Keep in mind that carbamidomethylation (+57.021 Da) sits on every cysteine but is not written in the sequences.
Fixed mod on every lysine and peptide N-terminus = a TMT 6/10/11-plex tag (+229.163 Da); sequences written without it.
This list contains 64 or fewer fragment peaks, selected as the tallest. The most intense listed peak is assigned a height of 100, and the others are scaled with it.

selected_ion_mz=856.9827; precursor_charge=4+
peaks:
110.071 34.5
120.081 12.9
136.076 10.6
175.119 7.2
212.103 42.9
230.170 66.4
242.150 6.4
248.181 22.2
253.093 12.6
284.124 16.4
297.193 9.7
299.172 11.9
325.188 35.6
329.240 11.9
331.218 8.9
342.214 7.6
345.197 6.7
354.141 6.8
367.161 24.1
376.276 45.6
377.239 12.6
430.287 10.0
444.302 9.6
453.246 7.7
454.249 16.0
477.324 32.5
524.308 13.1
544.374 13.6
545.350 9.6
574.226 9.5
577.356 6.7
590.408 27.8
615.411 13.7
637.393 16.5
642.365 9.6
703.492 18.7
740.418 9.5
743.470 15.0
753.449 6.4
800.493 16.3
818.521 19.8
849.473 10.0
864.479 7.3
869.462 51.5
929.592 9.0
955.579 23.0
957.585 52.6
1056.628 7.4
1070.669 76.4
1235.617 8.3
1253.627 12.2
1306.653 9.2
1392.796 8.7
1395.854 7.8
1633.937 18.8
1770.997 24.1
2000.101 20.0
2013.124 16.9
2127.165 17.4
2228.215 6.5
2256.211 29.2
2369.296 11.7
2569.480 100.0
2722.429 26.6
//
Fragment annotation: imm. H = 110.071, imm. F = 120.081, cleaved tag = 230.170, int THD = 354.141, y_1 = 376.276, b_1 = 377.239, y_2 = 477.324, b_2 = 524.308, y_3 = 590.408, b_3 = 637.393, y_4 = 703.492, b_9^2 = 753.449, y_5 = 818.521, b_5 = 849.473, y_6 = 955.579, y_7 = 1056.628, b_8 = 1392.796, b_10 = 1633.937, b_11 = 1770.997, b_13 = 2013.124, b_14 = 2127.165, a_15 = 2228.215, b_15 = 2256.211, b_16 = 2369.296, b_19 = 2722.429
Best hit: FFLPDEGKLQHLENELTHDIITK (99%)
Theoretical neutral mass: 3423.9011 Da
Share of listed intensity explained: 41%
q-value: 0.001
Protein's organism: Homo sapiens
Neutral mass: 3423.902 Da
Cleavage: one end was not made by the enzyme
Residues whose order the peaks leave open: P4-D5, E6-K8, L12-E13

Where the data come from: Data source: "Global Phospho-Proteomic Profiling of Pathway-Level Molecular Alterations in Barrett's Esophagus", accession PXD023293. The sample derives from Homo sapiens. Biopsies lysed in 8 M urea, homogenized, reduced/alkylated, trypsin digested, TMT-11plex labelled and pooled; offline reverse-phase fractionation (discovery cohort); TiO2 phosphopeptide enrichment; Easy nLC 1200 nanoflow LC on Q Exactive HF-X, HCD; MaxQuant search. Conditions of this sample: material: esophageal biopsy; multiplexed: Barrett's esophagus, paired adjacent normal and non-Barrett's control biopsies. Proteolysis was carried out with trypsin. Tandem mass spectra were obtained on Q Exactive HF-X. Fragment m/z values are singly charged equivalents where a charge could be assigned, and as recorded otherwise.